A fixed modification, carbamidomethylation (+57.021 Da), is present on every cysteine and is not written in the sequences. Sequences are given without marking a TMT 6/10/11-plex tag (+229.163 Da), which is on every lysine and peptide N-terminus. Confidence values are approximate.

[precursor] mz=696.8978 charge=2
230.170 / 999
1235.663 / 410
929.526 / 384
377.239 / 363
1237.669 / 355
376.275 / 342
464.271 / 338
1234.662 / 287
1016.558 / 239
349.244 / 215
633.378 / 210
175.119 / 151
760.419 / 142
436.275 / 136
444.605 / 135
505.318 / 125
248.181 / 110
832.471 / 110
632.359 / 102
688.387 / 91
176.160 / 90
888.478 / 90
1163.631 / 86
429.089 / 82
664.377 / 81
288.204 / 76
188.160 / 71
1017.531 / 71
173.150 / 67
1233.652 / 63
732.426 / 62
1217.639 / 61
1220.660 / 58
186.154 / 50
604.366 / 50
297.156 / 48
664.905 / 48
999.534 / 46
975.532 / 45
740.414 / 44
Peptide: FSPAQQEK
Confidence: firm, 99%
Monoisotopic mass: 1391.7815 Da | Error: -0.3 ppm | Explained intensity: 63% | Cleavages seen: 7 of 7 | Protein match: GTPase activating protein and VPS9 domains 1 (Gapvd1, A0A8I5Y674) | Species: Rattus norvegicus | Precursor neutral mass: 1391.781 Da | Order not fixed by the main ion series: none
Peak assignments: y1 (376.275), y2 (505.318), y3 (633.378), y5 (832.471), y6 (929.526), y7 (1016.558), b1 (377.239), b2 (464.271), b4 (632.359), b5 (760.419), b6 (888.478), y7-NH3 (999.534), a1 (349.244), a2 (436.275), a4 (604.366), a5 (732.426), parent-NH3 2+ (688.387), PAQ internal (297.156), intact tag (230.170)

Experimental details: The sample analysed here came from Rattus norvegicus. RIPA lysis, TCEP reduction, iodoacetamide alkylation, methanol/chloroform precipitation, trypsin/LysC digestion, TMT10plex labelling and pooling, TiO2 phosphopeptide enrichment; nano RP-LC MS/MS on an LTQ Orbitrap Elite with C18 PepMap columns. Proteins were cut into peptides with trypsin. Recorded on LTQ Orbitrap Elite.